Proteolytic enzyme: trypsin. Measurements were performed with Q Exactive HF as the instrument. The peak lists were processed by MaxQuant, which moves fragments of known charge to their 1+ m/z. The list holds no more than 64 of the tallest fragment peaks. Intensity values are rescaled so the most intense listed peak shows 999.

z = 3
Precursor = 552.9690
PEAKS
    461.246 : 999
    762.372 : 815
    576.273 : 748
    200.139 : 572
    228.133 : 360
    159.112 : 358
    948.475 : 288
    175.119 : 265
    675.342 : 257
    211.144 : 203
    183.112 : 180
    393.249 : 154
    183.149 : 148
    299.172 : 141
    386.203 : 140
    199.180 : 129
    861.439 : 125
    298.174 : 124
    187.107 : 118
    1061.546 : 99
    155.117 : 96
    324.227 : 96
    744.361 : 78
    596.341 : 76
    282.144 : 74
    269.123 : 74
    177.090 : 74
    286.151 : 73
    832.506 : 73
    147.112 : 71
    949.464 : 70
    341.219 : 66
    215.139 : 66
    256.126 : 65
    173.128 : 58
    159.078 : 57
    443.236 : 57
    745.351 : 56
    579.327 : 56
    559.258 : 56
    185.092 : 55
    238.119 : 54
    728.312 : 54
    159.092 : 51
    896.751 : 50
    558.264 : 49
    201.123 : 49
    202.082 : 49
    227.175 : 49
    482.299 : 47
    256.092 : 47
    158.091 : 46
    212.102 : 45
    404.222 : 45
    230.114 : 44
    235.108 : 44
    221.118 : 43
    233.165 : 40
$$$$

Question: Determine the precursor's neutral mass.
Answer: Evaluating 3 × (m/z − 1.00728) gives 1655.885 Da.

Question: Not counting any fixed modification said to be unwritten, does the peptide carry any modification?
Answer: No reportable modification.

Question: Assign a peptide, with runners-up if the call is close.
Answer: NLASPLLSVSVDGTQR
Probability: 0.99

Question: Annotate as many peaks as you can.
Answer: 158.091 y1-NH3, 159.078 internal AS, 159.112 internal SV-CO, 173.128 internal LS-CO, 175.119 y1, 183.112 internal LS-H2O, 183.149 internal PL-CO, 185.092 internal SP, 187.107 internal SV, 199.180 internal LL-CO, 200.139 a2, 201.123 internal LS, 211.144 internal PL, 212.102 internal TQ-H2O, 227.175 internal LL, 228.133 b2, 230.114 internal TQ, 282.144 b3-NH3, 286.151 y2-NH3, 298.174 internal SPL, 299.172 b3, 324.227 internal PLL, 386.203 b4, 404.222 y3, 443.236 y4-H2O, 461.246 y4, 558.264 y5-H2O, 576.273 y5, 596.341 b6, 675.342 y6, 744.361 y7-H2O, 745.351 y7-NH3, 762.372 y7, 861.439 y8, 948.475 y9